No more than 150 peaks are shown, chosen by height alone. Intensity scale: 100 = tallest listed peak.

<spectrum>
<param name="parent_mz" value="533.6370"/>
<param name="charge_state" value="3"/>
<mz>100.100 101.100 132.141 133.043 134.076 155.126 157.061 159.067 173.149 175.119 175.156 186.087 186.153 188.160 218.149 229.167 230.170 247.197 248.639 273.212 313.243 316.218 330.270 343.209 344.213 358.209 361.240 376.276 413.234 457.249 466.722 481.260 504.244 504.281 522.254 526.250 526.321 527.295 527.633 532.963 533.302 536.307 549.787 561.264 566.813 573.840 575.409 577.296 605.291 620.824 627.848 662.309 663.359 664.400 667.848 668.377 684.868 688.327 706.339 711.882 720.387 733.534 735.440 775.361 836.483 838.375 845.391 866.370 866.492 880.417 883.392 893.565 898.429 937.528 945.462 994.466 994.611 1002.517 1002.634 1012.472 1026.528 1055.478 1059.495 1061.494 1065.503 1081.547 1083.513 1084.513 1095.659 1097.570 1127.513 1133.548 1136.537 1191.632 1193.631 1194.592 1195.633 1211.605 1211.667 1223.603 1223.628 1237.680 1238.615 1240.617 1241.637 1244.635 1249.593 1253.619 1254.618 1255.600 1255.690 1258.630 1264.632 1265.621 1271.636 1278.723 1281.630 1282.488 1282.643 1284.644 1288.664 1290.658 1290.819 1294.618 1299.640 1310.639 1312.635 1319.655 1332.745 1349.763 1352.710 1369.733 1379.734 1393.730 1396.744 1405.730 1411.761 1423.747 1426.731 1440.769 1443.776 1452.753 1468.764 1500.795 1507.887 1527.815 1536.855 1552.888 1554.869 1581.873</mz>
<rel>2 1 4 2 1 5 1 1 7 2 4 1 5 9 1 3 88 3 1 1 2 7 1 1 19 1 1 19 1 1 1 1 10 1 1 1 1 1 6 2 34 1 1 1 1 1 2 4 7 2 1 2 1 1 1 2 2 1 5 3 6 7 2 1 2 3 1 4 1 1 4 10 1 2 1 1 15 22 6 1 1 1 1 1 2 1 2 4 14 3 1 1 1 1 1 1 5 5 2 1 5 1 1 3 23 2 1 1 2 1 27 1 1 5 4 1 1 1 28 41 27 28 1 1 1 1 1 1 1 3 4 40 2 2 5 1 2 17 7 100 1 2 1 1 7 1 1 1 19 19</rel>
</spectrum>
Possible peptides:
* [TMT6plex]-NC[Carbamidomethyl]TTC[Carbamidomethyl]K[TMT6plex]K[TMT6plex] (0.99)
Modifications: a TMT 6/10/11-plex tag on the N-terminus, carbamidomethylation on C2, carbamidomethylation on C5, a TMT 6/10/11-plex tag on K6 and a TMT 6/10/11-plex tag on K7; Chemical formula: C58[13C]12H122N15[15N]3O19S2; Precursor mass error: +0.2 ppm; Share of listed intensity explained: 30%; Bond coverage: 6 of 6; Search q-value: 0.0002
Annotated peaks: cleaved tag = 230.170, y6 = 1255.690, b1 = 344.213, y1 = 376.276, y4 = 994.611, y5 = 1095.659, y3 = 893.565, b2 = 504.244, b3 = 605.291, y2 = 733.534, a1 = 316.218, p-H2O 3+ = 527.633, internal TTC[Carbamidomethyl]K[TMT6plex] = 720.387, b6 = 1223.628, b4 = 706.339, a6 = 1195.633, b5 = 866.370, a3 = 577.296, a5 = 838.375, imm(C(cam)) = 133.043, y6-H2O = 1237.680, b4-H2O = 688.327

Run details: Organism of origin: Staphylococcus aureus. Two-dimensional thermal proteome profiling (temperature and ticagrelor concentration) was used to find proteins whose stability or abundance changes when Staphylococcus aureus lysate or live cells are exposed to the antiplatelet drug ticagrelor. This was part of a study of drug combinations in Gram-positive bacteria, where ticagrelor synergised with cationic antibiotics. The sample: tmt mix: ticagrelor doses and temperatures (2D thermal proteome profiling). enzyme=trypsin. The experiment used Q Exactive as its mass spectrometer.